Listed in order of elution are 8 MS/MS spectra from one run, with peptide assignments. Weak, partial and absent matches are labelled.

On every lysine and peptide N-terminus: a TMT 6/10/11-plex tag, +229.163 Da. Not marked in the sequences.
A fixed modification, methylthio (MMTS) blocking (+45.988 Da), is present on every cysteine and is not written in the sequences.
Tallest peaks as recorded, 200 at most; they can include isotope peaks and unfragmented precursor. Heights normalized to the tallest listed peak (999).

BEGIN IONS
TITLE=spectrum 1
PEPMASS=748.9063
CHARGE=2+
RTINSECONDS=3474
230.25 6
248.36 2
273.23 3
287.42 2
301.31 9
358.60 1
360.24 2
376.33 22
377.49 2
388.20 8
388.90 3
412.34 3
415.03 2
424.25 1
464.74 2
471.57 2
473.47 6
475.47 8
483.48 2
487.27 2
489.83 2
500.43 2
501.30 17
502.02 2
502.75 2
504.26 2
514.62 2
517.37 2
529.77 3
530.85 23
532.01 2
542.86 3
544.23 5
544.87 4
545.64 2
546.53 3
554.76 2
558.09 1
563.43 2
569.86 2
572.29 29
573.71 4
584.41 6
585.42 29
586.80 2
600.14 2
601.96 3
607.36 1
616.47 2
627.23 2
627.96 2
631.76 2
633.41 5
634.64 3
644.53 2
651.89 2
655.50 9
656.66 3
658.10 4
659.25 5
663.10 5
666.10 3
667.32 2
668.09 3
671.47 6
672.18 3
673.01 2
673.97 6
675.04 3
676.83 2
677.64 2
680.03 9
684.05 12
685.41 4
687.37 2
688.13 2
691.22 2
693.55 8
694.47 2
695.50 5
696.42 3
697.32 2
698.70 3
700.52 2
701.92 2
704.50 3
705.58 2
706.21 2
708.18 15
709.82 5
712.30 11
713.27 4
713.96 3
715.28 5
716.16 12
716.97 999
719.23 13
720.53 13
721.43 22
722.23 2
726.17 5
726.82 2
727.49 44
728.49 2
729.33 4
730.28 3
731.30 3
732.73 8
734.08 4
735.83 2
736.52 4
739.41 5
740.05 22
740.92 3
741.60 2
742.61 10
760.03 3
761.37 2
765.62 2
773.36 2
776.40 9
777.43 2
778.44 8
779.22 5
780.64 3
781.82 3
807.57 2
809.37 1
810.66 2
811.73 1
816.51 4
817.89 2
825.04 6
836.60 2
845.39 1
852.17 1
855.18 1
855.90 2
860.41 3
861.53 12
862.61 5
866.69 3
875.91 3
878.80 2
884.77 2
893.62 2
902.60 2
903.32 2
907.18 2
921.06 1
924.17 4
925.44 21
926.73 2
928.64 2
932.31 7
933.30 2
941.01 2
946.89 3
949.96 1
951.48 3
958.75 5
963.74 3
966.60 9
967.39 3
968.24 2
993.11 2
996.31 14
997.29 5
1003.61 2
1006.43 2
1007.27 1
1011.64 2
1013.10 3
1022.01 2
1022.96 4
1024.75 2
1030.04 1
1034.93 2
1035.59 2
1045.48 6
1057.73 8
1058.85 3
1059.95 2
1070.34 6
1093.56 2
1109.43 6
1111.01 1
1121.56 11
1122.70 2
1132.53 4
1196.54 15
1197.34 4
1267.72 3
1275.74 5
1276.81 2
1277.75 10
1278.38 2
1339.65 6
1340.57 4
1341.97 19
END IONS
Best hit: ASLACGPM(ox)VK (prob. 90%)
Formula: C58[13C]8H115N13[15N]2O17S3
Error: +0.9 ppm
Matched intensity: 6%
Ions assigned:
- 376.33: y(1)
- 377.49: y(1) 13C
- 572.29: b(4)
- 721.43: b(5)
- 722.23: b(5) 13C
- 740.05: precursor-H2O²⁺
- 925.44: y(6)

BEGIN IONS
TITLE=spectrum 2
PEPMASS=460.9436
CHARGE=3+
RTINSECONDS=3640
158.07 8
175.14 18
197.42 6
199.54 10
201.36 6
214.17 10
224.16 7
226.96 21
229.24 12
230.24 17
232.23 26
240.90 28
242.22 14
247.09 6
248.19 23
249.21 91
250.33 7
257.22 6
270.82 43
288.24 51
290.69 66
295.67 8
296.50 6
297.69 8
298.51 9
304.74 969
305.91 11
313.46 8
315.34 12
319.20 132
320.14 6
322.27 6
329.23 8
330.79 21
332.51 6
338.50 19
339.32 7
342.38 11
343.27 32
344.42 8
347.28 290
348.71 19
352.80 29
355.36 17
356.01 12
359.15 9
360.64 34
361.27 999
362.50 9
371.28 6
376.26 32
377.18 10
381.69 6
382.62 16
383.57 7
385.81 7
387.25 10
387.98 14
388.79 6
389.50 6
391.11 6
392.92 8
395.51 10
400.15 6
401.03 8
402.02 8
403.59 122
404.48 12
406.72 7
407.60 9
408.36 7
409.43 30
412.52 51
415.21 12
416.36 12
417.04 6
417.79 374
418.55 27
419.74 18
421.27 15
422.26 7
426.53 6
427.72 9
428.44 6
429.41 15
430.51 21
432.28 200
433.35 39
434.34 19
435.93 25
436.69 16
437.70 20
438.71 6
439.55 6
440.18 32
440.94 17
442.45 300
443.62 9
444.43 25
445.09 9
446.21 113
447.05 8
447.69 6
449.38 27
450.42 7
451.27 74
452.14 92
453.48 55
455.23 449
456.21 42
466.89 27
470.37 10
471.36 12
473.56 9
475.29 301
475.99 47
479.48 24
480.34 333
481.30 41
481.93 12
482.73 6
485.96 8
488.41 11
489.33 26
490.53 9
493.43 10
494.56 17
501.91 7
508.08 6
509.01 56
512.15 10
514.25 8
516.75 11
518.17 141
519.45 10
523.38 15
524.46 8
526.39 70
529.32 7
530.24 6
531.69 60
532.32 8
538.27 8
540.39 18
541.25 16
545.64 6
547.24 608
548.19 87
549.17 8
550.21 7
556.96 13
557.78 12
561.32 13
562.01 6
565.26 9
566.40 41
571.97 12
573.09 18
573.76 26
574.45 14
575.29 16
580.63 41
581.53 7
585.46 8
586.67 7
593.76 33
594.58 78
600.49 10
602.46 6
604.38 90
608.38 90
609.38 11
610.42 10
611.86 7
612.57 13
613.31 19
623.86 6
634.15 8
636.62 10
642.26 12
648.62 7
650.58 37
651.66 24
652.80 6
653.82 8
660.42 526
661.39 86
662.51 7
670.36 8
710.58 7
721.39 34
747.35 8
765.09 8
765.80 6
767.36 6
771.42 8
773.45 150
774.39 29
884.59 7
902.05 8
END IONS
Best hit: LHQLLDLSGR (prob. 99%)
Formula: C58[13C]4H106N17[15N]O17
Error: +0.1 ppm
Matched intensity: 66%
Ions assigned:
- 232.23: y(2)
- 304.74: b(3)²⁺
- 319.20: y(3)
- 330.79: y(6)²⁺
- 343.27: b(1)
- 347.28: y(9)³⁺
- 361.27: b(4)²⁺
- 417.79: b(5)²⁺
- 432.28: y(4)
- 433.35: y(4) 13C
- 442.45: y(8)-H2O²⁺
- 451.27: y(8)²⁺
- 455.23: precursor-H2O³⁺
- 475.29: b(6)²⁺
- 480.34: b(2)
- 481.30: b(2) 13C
- 547.24: y(5)
- 548.19: y(5) 13C
- 608.38: b(3)
- 609.38: b(3) 13C
- 660.42: y(6)
- 661.39: y(6) 13C
- 721.39: b(4)
- 773.45: y(7)
- 774.39: y(7) 13C

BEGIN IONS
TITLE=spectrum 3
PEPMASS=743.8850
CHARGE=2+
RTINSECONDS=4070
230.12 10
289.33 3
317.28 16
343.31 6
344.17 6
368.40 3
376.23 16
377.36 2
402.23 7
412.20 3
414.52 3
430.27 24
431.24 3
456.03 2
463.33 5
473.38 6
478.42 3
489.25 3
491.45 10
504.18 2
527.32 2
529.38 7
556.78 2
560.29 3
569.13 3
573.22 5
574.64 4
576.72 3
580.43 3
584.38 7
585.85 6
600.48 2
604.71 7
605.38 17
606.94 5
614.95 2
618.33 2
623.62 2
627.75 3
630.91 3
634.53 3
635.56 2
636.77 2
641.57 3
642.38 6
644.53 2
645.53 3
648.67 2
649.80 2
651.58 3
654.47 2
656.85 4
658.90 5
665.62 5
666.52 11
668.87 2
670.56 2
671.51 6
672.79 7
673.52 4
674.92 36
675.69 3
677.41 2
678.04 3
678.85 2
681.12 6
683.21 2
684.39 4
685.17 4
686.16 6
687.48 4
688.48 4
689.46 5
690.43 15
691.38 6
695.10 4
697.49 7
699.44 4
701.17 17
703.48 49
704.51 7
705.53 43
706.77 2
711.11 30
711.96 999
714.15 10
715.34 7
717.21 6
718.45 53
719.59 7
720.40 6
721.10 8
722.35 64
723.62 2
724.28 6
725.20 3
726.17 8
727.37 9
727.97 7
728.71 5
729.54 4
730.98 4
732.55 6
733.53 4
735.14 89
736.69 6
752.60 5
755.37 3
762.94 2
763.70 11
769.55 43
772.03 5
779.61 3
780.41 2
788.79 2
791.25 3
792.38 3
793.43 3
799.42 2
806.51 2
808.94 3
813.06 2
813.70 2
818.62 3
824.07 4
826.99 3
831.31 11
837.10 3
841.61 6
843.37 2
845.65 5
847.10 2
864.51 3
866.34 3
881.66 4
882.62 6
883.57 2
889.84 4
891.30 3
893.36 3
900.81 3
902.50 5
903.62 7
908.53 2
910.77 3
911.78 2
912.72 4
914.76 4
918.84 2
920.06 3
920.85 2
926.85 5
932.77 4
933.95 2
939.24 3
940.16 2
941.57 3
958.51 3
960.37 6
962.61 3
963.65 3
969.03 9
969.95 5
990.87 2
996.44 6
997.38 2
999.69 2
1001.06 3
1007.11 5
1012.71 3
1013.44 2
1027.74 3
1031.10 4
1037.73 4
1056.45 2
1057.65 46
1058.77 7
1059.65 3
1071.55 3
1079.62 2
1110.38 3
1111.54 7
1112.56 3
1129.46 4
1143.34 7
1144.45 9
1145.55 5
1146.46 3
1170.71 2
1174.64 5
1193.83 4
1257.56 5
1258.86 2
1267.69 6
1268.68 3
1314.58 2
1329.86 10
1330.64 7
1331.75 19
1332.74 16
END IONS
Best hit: NFNLPM(ox)CK (prob. 90%)
Formula: C59[13C]8H109N13[15N]2O16S3
Error: +0.4 ppm
Matched intensity: 8%
Ions assigned:
- 718.45: b(4)
- 719.59: b(4) 13C
- 735.14: precursor-H2O²⁺
- 769.55: y(4)

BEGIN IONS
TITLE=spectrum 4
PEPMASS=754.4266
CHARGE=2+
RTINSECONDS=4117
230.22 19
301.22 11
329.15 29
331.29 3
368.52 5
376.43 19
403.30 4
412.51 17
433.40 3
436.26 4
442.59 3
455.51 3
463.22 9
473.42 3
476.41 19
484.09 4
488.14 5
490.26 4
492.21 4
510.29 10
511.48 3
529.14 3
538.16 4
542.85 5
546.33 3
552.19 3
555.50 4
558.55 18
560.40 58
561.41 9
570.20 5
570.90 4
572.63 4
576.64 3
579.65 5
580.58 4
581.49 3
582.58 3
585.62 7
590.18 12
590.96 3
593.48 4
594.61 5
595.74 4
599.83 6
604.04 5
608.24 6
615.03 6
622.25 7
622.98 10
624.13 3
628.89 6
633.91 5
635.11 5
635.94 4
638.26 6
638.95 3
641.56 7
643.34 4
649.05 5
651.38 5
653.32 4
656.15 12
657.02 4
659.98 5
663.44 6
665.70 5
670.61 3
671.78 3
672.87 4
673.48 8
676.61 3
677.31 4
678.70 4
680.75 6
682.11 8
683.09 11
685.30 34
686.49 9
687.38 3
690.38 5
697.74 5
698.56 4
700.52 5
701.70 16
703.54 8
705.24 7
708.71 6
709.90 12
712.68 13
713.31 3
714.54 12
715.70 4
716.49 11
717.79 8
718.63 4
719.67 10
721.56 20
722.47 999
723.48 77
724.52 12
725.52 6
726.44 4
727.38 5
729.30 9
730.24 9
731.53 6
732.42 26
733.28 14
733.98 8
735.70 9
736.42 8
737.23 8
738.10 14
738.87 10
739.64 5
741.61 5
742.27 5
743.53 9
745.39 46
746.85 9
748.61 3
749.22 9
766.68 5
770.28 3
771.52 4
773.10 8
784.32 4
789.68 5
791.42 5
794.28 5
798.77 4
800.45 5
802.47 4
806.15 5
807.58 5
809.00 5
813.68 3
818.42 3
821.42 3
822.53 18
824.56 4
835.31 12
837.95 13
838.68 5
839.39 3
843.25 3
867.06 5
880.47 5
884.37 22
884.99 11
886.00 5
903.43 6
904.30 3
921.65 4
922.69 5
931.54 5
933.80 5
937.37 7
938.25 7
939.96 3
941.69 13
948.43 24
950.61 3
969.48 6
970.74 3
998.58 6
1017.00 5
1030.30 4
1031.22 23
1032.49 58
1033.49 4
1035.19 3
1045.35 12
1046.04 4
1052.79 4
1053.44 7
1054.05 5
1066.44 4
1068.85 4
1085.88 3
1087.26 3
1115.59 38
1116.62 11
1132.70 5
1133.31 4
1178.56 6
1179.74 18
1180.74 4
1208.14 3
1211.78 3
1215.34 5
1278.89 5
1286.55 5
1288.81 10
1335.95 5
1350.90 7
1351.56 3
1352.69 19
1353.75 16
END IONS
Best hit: VM(ox)PICLPSK (prob. 90%)
Formula: C61[13C]8H120N12[15N]2O16S3
Error: +0.6 ppm
Matched intensity: 10%
Ions assigned:
- 329.15: b(1)
- 560.40: y(3)
- 561.41: y(3) 13C
- 745.39: precursor-H2O²⁺
- 948.43: b(6)
- 1032.49: y(7)
- 1033.49: y(7) 13C
- 1115.59: b(8)-NH3
- 1116.62: b(8)-NH3 13C

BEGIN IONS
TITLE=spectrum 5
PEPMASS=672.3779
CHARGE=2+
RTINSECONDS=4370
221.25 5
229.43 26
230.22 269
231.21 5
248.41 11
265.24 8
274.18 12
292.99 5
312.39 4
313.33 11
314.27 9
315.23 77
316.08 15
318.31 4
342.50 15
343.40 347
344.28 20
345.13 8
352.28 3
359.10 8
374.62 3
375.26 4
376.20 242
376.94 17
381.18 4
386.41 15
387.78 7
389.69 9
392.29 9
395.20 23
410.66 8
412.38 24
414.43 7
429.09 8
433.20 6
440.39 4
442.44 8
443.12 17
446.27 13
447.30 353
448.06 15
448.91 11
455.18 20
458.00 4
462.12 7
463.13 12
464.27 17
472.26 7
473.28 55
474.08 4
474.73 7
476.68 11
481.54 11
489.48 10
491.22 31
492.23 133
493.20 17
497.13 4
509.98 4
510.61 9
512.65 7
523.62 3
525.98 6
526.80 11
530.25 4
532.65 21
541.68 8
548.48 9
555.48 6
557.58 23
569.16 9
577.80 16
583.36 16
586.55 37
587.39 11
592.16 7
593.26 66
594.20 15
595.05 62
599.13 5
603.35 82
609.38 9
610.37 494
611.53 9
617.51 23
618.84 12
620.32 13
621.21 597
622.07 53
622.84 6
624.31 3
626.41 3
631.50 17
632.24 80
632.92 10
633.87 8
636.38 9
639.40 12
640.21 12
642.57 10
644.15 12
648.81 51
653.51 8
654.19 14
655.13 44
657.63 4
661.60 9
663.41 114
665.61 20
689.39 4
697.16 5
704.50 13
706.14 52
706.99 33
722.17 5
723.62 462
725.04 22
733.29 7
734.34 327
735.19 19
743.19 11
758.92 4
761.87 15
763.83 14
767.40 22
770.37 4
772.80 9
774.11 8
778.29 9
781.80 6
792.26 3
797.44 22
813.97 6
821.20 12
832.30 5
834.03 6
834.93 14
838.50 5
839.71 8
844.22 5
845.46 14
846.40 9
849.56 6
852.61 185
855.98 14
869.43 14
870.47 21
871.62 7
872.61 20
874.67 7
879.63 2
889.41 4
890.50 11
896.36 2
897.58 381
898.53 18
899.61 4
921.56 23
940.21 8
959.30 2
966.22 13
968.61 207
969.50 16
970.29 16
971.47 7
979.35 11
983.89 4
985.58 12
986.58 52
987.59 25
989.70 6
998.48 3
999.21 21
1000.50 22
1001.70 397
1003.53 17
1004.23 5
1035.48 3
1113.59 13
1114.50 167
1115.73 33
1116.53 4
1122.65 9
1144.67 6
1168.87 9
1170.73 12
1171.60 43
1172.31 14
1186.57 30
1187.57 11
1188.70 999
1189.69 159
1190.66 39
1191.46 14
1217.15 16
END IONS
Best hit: LCELYAK (prob. 50%) or ICELYAK (prob. 50%)
Leucine and isoleucine cannot be told apart here.
Ions assigned (first sequence):
- 315.23: a(1)
- 343.40: b(1)
- 376.20: y(1)
- 447.30: y(2)
- 492.23: b(2)
- 493.20: b(2) 13C
- 603.35: b(3)-H2O
- 610.37: y(3)
- 611.53: y(3) 13C
- 621.21: b(3)
- 622.07: b(3) 13C
- 663.41: precursor-H2O²⁺
- 723.62: y(4)
- 734.34: b(4)
- 735.19: b(4) 13C
- 852.61: y(5)
- 897.58: b(5)
- 898.53: b(5) 13C
- 968.61: b(6)
- 969.50: b(6) 13C
- 1001.70: y(6)

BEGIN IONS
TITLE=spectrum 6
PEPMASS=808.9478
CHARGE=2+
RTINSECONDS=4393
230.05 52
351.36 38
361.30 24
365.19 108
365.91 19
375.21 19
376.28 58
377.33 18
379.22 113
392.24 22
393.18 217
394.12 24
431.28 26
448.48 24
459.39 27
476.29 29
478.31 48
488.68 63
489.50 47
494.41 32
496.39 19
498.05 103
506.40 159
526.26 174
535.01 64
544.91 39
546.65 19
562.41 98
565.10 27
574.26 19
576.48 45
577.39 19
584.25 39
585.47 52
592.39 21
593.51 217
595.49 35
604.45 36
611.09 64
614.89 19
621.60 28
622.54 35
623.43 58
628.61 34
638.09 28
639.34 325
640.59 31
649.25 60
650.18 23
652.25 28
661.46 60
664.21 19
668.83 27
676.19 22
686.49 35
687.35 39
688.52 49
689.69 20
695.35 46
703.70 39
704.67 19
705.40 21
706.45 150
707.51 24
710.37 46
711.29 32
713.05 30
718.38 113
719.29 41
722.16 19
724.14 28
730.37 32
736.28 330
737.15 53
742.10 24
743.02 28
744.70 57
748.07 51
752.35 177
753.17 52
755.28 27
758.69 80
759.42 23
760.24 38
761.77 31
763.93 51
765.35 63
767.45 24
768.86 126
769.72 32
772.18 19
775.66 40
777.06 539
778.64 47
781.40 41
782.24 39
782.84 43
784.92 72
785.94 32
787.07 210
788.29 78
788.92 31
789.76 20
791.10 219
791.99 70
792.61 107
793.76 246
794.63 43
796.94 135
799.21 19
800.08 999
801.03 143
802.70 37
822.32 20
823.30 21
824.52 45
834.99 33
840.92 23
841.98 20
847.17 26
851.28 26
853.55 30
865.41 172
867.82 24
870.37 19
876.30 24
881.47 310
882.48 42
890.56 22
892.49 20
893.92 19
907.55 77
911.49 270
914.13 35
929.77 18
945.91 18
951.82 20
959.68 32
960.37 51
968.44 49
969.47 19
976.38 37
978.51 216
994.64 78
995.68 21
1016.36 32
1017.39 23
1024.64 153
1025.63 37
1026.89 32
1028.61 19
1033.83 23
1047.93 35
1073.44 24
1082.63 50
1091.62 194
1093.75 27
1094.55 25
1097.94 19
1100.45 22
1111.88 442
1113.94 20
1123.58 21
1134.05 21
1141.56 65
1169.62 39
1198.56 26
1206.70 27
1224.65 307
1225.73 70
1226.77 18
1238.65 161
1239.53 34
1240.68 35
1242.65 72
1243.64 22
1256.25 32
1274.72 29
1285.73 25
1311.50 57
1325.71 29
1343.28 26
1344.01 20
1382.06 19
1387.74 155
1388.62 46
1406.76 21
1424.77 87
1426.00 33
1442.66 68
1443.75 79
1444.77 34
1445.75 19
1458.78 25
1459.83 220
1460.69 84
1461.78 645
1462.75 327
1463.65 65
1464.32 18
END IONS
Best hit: YLSLSNSFTSLR (prob. 99%)
Formula: C70[13C]4H118N17[15N]O22
Error: +2.3 ppm
Matched intensity: 28%
Ions assigned:
- 365.19: a(1)
- 393.18: b(1)
- 394.12: b(1) 13C
- 476.29: y(4)
- 506.40: b(2)
- 593.51: b(3)
- 623.43: y(5)
- 688.52: b(4)-H2O
- 689.69: b(4)-H2O 13C
- 706.45: b(4)
- 707.51: b(4) 13C
- 710.37: y(6)
- 793.76: b(5)
- 794.63: b(5) 13C
- 800.08: precursor-H2O²⁺
- 824.52: y(7)
- 890.56: b(6)-NH3
- 907.55: b(6)
- 911.49: y(8)
- 994.64: b(7)
- 995.68: b(7) 13C
- 1024.64: y(9)
- 1025.63: y(9) 13C
- 1111.88: y(10)
- 1206.70: y(11)-H2O
- 1224.65: y(11)
- 1242.65: b(9)
- 1243.64: b(9) 13C
- 1424.77: b(11)-H2O

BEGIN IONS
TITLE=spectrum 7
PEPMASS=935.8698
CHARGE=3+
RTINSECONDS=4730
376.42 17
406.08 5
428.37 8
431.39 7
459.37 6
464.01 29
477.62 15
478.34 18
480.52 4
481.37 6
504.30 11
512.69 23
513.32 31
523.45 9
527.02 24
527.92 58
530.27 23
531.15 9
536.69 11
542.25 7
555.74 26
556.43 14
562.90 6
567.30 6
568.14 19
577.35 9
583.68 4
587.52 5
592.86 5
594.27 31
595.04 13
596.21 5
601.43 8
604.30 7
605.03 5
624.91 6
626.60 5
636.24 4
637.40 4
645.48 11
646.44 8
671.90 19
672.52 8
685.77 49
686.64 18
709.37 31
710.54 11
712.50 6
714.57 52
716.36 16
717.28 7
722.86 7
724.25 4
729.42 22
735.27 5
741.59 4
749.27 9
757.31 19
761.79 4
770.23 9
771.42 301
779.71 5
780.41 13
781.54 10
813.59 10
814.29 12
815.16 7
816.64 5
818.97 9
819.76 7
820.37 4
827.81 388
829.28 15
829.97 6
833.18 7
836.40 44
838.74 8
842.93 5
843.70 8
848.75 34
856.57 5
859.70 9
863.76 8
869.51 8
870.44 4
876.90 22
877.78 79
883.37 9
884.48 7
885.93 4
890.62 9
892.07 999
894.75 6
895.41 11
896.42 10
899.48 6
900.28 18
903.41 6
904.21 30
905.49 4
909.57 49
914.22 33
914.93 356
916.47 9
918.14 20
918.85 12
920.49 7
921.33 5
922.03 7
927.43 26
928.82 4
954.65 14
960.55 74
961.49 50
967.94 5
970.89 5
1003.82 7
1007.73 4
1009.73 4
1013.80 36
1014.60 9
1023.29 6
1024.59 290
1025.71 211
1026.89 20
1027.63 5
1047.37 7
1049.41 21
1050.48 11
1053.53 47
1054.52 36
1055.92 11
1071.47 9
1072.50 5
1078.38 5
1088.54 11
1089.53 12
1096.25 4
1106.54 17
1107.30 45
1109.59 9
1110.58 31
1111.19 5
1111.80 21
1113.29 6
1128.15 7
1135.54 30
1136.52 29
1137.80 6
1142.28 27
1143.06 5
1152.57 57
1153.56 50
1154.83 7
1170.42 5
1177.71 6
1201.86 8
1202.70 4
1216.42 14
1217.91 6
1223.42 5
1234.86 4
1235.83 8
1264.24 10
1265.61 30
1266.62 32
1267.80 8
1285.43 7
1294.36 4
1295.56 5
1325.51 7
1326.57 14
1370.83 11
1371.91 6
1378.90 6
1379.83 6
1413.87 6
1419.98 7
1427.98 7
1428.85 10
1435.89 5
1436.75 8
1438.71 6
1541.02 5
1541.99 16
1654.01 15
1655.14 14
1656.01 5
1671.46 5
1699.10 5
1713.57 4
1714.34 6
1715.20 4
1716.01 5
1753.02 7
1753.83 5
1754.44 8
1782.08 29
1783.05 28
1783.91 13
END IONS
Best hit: KGPNVVGPYGLLQPFADAM(ox)K (prob. 99%)
Formula: C121[13C]12H212N27[15N]3O33S
Error: +0.3 ppm
Matched intensity: 36%
Ions assigned:
- 512.69: y(7)²⁺
- 555.74: b(7)²⁺
- 594.27: y(3)
- 709.37: y(4)
- 710.54: y(4) 13C
- 714.57: b(10)²⁺
- 771.42: b(11)²⁺
- 827.81: b(12)²⁺
- 848.75: y(13)²⁺
- 876.90: y(14)²⁺
- 909.57: y(6)-H2O
- 927.43: y(6)
- 1013.80: b(15)²⁺
- 1024.59: y(7)
- 1025.71: y(7) 13C
- 1049.41: b(16)²⁺
- 1053.53: b(6)
- 1054.52: b(6) 13C
- 1135.54: y(8)-NH3
- 1142.28: b(18)²⁺
- 1152.57: y(8)
- 1153.56: y(8) 13C
- 1265.61: y(9)
- 1782.08: b(13)
- 1783.05: b(13) 13C

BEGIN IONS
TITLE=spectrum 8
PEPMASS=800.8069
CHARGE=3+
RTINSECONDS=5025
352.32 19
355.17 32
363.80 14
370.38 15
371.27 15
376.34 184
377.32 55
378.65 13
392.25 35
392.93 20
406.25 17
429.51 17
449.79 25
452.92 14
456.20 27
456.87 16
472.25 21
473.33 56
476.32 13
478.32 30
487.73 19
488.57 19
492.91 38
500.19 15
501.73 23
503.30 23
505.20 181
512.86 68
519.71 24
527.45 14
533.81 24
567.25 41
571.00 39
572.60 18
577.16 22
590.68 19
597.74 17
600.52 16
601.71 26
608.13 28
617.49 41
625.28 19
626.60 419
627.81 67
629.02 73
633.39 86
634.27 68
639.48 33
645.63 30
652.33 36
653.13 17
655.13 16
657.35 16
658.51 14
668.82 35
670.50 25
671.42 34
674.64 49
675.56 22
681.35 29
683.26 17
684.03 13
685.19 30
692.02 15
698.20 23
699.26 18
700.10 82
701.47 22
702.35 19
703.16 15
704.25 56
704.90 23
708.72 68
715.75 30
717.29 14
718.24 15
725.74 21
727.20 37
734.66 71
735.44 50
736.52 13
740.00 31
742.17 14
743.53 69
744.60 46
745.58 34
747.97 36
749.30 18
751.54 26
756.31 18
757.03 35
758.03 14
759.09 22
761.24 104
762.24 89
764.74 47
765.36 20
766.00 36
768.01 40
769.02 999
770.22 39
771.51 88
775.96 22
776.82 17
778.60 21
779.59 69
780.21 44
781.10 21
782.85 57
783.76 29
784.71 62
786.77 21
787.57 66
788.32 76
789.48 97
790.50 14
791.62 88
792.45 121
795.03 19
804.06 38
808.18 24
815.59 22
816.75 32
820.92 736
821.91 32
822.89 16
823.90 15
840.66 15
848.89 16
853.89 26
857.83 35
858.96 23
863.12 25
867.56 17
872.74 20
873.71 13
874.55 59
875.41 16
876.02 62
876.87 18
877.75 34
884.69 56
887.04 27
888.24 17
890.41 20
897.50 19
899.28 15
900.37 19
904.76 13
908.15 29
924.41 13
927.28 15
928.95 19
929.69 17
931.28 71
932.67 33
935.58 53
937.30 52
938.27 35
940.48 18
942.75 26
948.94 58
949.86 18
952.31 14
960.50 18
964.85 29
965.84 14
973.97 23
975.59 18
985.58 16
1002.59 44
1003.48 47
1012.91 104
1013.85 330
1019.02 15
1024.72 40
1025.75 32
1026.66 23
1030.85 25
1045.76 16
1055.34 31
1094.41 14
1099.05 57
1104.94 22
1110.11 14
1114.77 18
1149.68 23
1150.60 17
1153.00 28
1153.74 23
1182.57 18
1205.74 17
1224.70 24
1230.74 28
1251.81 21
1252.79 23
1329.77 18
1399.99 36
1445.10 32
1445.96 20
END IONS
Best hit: AQQLLQLQVFQLQQEK (prob. 90%)
Formula: C103[13C]8H184N26[15N]2O30
Error: +1.9 ppm
Matched intensity: 25%
Ions assigned:
- 376.34: y(1)
- 377.32: y(1) 13C
- 505.20: y(2)
- 626.60: b(9)²⁺
- 633.39: y(3)
- 670.50: b(4)
- 700.10: b(10)²⁺
- 761.24: y(4)
- 820.92: b(12)²⁺
- 874.55: y(5)
- 875.41: y(5) 13C
- 1002.59: y(6)
- 1012.91: b(15)²⁺
- 1024.72: b(7)
- 1025.75: b(7) 13C
- 1149.68: y(7)
- 1150.60: y(7) 13C
- 1251.81: b(9)

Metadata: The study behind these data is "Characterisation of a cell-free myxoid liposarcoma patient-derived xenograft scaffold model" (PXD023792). The sample material stems from Homo sapiens. Sample conditions: material: decellularised tumour scaffold; clinical group: myxoid liposarcoma. Enzymatic digestion was performed using trypsin. The mass spectrometer used was Orbitrap Fusion, with CID as the fragmentation method. Expect fragment mass errors of up to 0.5 m/z.